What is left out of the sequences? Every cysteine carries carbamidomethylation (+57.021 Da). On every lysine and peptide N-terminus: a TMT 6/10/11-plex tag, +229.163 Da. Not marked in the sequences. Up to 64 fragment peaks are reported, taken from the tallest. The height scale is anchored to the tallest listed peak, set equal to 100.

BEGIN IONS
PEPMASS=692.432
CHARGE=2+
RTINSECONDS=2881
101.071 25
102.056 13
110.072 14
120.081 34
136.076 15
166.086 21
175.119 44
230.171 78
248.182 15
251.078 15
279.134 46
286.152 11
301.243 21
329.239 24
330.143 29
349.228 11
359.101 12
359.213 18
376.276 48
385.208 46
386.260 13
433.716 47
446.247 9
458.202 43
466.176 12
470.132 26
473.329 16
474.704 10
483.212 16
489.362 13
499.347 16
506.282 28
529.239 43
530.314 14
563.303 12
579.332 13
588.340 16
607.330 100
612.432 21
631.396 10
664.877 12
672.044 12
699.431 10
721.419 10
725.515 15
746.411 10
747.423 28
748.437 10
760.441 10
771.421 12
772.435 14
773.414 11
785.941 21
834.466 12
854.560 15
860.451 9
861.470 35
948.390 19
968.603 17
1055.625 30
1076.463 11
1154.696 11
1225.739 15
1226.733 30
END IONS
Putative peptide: VGLLLENIQR [0.99]
Modifications: only the fixed ones
Chemical formula: C59[13C]4H111N16[15N]O17
Theoretical neutral mass: 1382.8448 Da
Backbone bonds with an ion: 8 of 9
Species: Rattus norvegicus
Order not fixed by the main ion series: I8-Q9
Peak annotations: 175.119 [y_1+ +R] | 772.435 [y_6+] | 1055.625 [y_9+ +GLL] | 329.239 [b_1+ +V] | 386.260 [b_2+ +G] | 499.347 [b_3+ +L] | 612.432 [b_4+ +L] | 725.515 [b_5+ +L] | 854.560 [b_6+ +E] | 968.603 [b_7+ +N] | 286.152 [y_2-NH3+] | 301.243 [a_1+] | 101.071 [imm(Q)] | 102.056 [imm(E)] | 230.171 [cleaved tag]

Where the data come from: Derived from Rattus norvegicus. Experimental condition: material: adenohypophysis; multiplexed conditions: negative control and GnRH (gonadorelin) treated. Cleavage enzyme: trypsin. How were the spectra acquired? On Q Exactive HF, using HCD.